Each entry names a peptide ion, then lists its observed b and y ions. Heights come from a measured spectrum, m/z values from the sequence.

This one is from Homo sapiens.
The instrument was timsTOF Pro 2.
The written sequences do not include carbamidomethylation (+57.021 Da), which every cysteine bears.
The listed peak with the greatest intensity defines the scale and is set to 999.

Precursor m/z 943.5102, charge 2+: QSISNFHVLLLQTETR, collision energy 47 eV
506.26 870 y4
634.32 487 y5
677.33 586 b6
747.40 789 y6
814.38 691 b7
860.48 426 y7
913.45 734 b8
973.57 432 y8
1026.54 641 b9
1072.64 999 y9
1209.69 462 y10
1470.81 351 y12

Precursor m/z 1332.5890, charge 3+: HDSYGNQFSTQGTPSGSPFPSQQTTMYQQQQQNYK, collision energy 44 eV
674.25 644 b6
680.34 250 y5
802.31 355 b7
808.39 289 y6
936.45 439 y7
949.38 888 b8
1123.02 999 y18++
1227.58 300 y9
1238.56 605 y21++
1287.09 677 y22++
1524.19 516 y27++

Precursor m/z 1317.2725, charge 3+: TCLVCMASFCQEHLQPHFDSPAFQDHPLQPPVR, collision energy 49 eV
468.29 549 y4
806.49 999 y7
836.35 380 b7
943.55 689 y8
1043.02 799 y18++
1296.64 839 y22++
1514.22 809 y25++

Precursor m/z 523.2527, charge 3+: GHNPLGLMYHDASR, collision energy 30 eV
333.19 780 y3
448.22 905 y4
519.27 433 b5
525.25 428 y9++
581.79 691 y10++
585.27 999 y5
630.31 638 y11++
687.34 397 y12++
689.37 352 b7
748.34 785 y6
820.41 156 b8
879.38 490 y7
992.46 441 y8
1049.48 441 y9
1162.57 312 y10

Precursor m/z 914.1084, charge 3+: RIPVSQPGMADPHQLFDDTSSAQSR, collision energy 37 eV
389.73 999 b7++
461.25 312 y4
548.28 354 y5
693.85 572 b13++
746.34 401 y13++
757.88 316 b14++
794.87 939 y14++
851.39 389 y8
945.47 389 b17++
953.42 440 y17++
966.41 239 y9
1002.98 482 b18++
1037.56 350 b10
1113.48 286 y10
1152.58 273 b11
1226.56 341 y11

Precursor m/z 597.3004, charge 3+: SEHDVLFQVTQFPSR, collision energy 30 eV
359.20 378 y3
368.19 362 y6++
414.70 458 b7++
469.17 529 b4
506.27 438 y4
528.26 402 b9++
568.24 342 b5
634.33 700 y5
681.32 394 b6
735.38 999 y6
828.39 430 b7
834.45 414 y7
956.45 203 b8
962.51 382 y8
1055.52 227 b9

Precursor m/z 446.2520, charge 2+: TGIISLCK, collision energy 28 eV
307.14 270 y2
420.23 356 y3
507.26 569 y4
620.34 999 y5
733.43 260 y6
745.39 309 b7
790.45 281 y7

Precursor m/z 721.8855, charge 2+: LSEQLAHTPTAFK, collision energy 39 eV
294.18 435 y2
458.22 411 b4
466.27 999 y4
563.32 680 y5
571.31 484 b5
642.35 699 b6
664.37 545 y6
779.40 613 b7
801.43 895 y7
872.46 779 y8
880.45 288 b8
985.55 251 y9
1078.55 337 b10
1113.61 110 y10
1149.59 251 b11
1242.65 821 y11
1296.66 331 b12

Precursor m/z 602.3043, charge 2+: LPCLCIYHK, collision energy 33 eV
447.24 624 y3
484.26 999 b4
644.29 341 b5
720.35 916 y5
833.43 333 y6
920.44 558 b7
993.46 591 y7
1057.50 741 b8
1090.52 441 y8

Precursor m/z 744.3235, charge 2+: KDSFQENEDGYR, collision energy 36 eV
331.16 677 b3
395.20 999 y3
735.33 627 b6
882.36 397 y7
1244.52 434 y10
1359.54 496 y11

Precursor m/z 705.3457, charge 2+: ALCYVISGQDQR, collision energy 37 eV
345.16 735 b3
603.28 386 y5
607.29 53 b5
690.32 999 y6
803.40 555 y7
902.47 380 y8
1065.53 53 y9
1225.56 724 y10